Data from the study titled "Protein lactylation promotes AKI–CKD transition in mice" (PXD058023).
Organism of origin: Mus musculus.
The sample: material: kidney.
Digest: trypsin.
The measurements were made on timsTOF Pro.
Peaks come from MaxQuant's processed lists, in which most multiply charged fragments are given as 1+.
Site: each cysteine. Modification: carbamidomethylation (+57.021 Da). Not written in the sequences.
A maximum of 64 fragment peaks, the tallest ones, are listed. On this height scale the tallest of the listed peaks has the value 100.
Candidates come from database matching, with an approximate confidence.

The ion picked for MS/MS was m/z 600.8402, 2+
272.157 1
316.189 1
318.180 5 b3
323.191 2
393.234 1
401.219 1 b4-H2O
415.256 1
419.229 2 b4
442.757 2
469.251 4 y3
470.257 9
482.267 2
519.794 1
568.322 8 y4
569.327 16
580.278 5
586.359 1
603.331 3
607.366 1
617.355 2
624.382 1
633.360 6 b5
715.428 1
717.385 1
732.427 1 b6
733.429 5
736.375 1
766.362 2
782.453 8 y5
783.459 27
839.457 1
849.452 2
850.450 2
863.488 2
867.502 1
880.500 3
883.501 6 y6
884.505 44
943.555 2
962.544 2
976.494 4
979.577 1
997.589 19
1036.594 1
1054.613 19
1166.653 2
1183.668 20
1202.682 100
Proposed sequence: FGLTK(hib)VFFR
Estimated probability: 40%
Other candidates: something unlisted [60%]